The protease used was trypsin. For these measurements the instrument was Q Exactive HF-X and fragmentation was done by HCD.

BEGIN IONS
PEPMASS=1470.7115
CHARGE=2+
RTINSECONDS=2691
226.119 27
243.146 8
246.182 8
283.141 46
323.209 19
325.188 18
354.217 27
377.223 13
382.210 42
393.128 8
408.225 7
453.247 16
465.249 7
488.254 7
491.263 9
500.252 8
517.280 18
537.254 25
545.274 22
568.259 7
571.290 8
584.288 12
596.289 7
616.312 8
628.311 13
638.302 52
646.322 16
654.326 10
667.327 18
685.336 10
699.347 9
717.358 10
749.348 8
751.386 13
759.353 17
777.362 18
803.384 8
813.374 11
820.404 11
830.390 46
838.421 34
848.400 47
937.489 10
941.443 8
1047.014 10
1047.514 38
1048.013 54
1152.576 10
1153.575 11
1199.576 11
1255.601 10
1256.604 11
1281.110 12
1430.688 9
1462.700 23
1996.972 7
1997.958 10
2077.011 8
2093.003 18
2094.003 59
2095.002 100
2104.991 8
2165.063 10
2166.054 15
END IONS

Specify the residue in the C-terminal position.
Lysine, K.

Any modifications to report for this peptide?
Yep: carbamidomethylation on C23.

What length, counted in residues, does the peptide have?
26 residues long.

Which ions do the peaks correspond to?
246.182 → y2
377.223 → y3
537.254 → y4
638.302 → y5
751.386 → y6
838.421 → y7
937.489 → y8
1152.576 → y10
2093.003 → y18
1047.014 → y18²⁺
283.141 → b3
382.210 → b4
545.274 → b5
646.322 → b6
777.362 → b7
848.400 → b8
820.404 → y7-H2O
941.443 → y16-NH3²⁺
628.311 → b6-H2O
759.353 → b7-H2O
830.390 → b8-H2O
1153.575 → b11-NH3
354.217 → a4
517.280 → a5
226.119 → int. PQ
323.209 → int. PPK
325.188 → int. PQV
393.128 → int. TC[Carbamidomethyl]M
488.254 → int. PQVY

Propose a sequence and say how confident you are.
{"GPQVYTMAPPKEEMTQSQVSITC[Carbamidomethyl]MVK": "very high, 98%"}